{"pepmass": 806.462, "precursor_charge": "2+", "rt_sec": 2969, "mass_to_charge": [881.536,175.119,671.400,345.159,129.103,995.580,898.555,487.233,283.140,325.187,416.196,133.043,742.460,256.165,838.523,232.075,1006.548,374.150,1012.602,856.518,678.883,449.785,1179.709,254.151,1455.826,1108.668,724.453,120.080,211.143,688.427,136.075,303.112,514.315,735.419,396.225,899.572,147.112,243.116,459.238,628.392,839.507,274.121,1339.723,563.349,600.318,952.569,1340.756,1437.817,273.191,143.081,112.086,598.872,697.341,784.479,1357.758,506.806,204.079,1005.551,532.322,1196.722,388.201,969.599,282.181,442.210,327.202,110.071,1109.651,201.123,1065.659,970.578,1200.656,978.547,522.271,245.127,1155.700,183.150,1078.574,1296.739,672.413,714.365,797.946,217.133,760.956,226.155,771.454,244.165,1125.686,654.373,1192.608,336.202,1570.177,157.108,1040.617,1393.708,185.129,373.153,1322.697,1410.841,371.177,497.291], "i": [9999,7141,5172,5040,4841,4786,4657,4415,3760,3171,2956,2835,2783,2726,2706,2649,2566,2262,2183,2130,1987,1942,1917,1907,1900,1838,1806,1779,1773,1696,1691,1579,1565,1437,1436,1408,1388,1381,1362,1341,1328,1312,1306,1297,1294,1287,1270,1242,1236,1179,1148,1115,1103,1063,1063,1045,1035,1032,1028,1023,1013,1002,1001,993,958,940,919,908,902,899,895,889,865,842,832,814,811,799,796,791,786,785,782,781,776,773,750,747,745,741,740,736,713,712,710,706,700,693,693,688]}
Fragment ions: 112.086 (Imm-R-NH3); 120.080 (Imm-F); 133.043 (Imm-C(cam)); 143.081 (b2); 157.108 (y1-H2O); 175.119 (y1); 183.150 (PL-CO internal); 185.129 (AL internal); 204.079 (C[Carbamidomethyl]A-CO internal); 211.143 (PL internal); 217.133 (PF-CO internal); 232.075 (C[Carbamidomethyl]A internal); 245.127 (PF internal); 256.165 (b3); 274.121 (LC[Carbamidomethyl] internal); 325.187 (LNP internal); 345.159 (ALC[Carbamidomethyl] internal); 388.201 (a4); 396.225 (ALNP internal); 416.196 (b4); 449.785 (y7++); 459.238 (a5); 487.233 (b5); 506.806 (y8++); 514.315 (PFLR internal); 563.349 (y9++); 598.872 (y10++); 600.318 (b6); 671.400 (y5-NH3); 678.883 (y11++); 688.427 (y5); 697.341 (b7-NH3); 714.365 (b7); 724.453 (PLPFLR internal); 735.419 (y12++); 784.479 (y6-NH3); 797.946 (parent-NH3++); 881.536 (y7-NH3); 898.555 (y7); 995.580 (y8-NH3); 1012.602 (y8); 1108.668 (y9-NH3); 1125.686 (y9); 1179.709 (y10-NH3); 1196.722 (y10); 1339.723 (y11-NH3); 1437.817 (b13)
Best candidate: AALC[Carbamidomethyl]ALNPLPFLRR
Confidence: confident, 99%
Modified residues: carbamidomethylation on C4; Chemical formula: C73H122N22O17S

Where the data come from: Conditions of this sample: run type: standard. For these spectra the fragmentation method was HCD. Origin: chemical peptide synthesis.